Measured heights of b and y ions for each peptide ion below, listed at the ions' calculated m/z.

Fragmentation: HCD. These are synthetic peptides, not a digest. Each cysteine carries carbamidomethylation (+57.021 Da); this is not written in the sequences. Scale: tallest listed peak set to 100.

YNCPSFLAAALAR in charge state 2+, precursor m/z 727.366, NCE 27
175.119 [2] y1
246.156 [4] y2
278.114 [35] b2
359.240 [4] y3
430.277 [7] y4
438.144 [41] b3
501.314 [10] y5
508.798 [9] y10++
572.352 [23] y6
588.813 [61] y11++
645.835 [2] y12++
685.436 [20] y7
832.504 [8] y8
919.536 [11] y9
1016.589 [100] y10
1176.619 [14] y11

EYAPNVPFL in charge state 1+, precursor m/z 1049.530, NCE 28
279.170 [9] y2
293.113 [4] b2
364.150 [8] b3
376.223 [100] y3
461.203 [3] b4
475.292 [17] y4
575.246 [16] b5
674.314 [93] b6
686.387 [58] y6
757.424 [14] y7
771.367 [3] b7
918.436 [2] b8

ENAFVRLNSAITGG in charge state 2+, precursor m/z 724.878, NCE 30
133.061 [13] y2
234.108 [100] y3
244.093 [6] b2
315.130 [15] b3
347.193 [11] y4
462.198 [9] b4
472.751 [7] b8++
516.267 [19] b9++
551.786 [16] b10++
561.267 [5] b5
658.852 [17] b12++
687.362 [5] b13++
717.368 [12] b6
830.452 [12] b7
888.490 [12] y9
944.495 [15] b8
987.558 [10] y10
1031.527 [14] b9
1102.564 [98] b10
1134.627 [6] y11
1215.648 [89] b11

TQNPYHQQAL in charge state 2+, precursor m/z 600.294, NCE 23
132.102 [5] y1
203.139 [14] y2
230.114 [100] b2
331.198 [2] y3
344.156 [30] b3
435.199 [2] b7++
459.256 [5] y4
485.741 [6] y8++
499.228 [30] b8++
534.747 [66] b9++
549.770 [5] y9++
596.315 [10] y5
604.273 [2] b5
741.331 [7] b6
759.378 [5] y6
856.431 [73] y7
869.390 [6] b7
970.474 [90] y8
997.449 [18] b8
1068.486 [5] b9

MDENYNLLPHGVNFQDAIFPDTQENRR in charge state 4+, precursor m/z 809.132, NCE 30
175.119 [4] y1
223.135 [2] y3++
247.075 [31] b2
376.117 [11] b3
402.210 [20] y6++
490.160 [6] b4
508.249 [8] y8++
581.784 [9] y9++
638.326 [5] y10++
653.224 [6] b5
673.844 [28] y11++
715.347 [31] y18+++
731.358 [15] y12++
747.698 [47] y19+++
785.393 [18] y20+++
795.387 [8] y13++
803.412 [9] y6
823.087 [6] y21+++
861.102 [12] y22+++
868.921 [7] y14++
880.351 [4] b7
915.456 [11] y23+++
925.943 [13] y15++
953.470 [7] y24+++
975.477 [6] y16++
996.485 [8] y25+++
1003.988 [36] y17++
1015.492 [4] y8
1034.827 [6] y26+++
1072.517 [9] y18++
1121.043 [100] y19++
1177.585 [13] y20++
1234.127 [4] y21++
1291.149 [2] y22++
1346.681 [4] y11